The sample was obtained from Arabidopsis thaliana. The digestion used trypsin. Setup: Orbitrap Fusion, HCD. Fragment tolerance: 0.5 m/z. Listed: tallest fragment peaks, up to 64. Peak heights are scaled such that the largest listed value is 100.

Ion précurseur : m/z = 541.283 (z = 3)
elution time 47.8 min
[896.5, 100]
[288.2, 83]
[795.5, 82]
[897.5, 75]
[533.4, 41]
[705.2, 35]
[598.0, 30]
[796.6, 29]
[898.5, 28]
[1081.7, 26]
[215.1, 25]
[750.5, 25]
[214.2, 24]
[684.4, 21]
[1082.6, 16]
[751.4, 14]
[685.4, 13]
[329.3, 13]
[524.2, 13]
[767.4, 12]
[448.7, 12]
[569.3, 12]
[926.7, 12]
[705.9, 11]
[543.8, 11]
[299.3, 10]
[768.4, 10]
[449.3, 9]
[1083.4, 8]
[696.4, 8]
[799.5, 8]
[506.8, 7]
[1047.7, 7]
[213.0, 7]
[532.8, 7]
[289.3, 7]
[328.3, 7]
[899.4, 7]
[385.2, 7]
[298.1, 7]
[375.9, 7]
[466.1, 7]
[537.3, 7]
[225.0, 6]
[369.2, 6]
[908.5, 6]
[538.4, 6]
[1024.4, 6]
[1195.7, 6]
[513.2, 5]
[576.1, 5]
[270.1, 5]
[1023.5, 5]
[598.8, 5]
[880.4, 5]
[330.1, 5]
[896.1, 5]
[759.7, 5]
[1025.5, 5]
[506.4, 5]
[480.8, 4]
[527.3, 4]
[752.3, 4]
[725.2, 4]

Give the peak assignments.
537.3 y(4) | 684.4 y(5) +F | 799.5 y(6) +D | 896.5 y(7) +P | 448.7 y(7)^2 | 1081.7 y(9) +GK | 598.0 y(10)^2 +I | 705.2 y(12)^2 +DV | 214.2 b(2) +NV | 329.3 b(3) +D | 524.2 b(5)-17 | 1082.6 y(9) 13C

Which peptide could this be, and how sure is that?
NVDVIGKPDFAYQR
Probability: 99%

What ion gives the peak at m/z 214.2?
m/z 214.2: b(2), the first 2 residues (NV), charge 1+.